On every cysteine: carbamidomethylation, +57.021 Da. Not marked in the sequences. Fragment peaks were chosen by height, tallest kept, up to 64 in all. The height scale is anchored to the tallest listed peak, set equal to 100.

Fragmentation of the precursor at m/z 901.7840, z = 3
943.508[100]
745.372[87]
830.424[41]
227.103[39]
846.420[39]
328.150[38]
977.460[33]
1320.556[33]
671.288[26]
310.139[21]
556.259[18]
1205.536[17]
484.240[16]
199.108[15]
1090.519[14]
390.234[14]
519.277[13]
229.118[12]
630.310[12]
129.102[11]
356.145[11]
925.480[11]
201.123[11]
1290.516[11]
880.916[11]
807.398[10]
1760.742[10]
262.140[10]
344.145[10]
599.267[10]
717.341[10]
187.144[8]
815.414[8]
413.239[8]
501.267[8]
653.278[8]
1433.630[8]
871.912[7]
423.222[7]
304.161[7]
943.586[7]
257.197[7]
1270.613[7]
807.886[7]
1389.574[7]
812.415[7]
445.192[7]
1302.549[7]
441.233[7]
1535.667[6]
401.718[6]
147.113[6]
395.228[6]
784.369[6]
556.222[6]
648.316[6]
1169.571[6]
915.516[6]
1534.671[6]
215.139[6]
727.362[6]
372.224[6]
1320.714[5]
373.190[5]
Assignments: 147.113 is y1; 262.140 is y2; 390.234 is y3; 519.277 is y4; 648.316 is y5; 745.372 is y6; 373.190 is y6++; 846.420 is y7; 977.460 is y8; 880.916 is y15++; 257.197 is b2; 129.102 is b2++; 372.224 is b3; 501.267 is b4; 630.310 is b5; 717.341 is b6; 830.424 is b7; 943.508 is b8; 807.398 is b14++; 727.362 is y6-H2O; 871.912 is y15-H2O++; 484.240 is b4-NH3; 812.415 is b7-H2O; 915.516 is a8; 187.144 is internal TI-CO; 199.108 is internal TP; 201.123 is internal SL; 215.139 is internal TI; 227.103 is internal PE; 229.118 is internal ID; 310.139 is internal PET-H2O; 328.150 is internal PET; 344.145 is internal IDD; 356.145 is internal PEE; 441.233 is internal IPET; 445.192 is internal TIDD; 556.259 is internal PETID; 599.267 is internal PEEKD; 671.288 is internal PETIDD
Proposed peptides: {"KKDEESLIPETIDDLMTPEEKDK": "almost certain, 99%"}
Elemental formula: C115H191N27O45S
Monoisotopic mass: 2702.3208 Da
Source protein: Intermembrane lipid transfer protein VPS13C (VPS13C, Q709C8)
Organism: Homo sapiens
Precursor neutral mass: 2702.330 Da
Order not fixed by the main ion series: P9-D14

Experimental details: Sample source (organism): Homo sapiens. For digestion, trypsin was used. The technique used to fragment the peptides was HCD.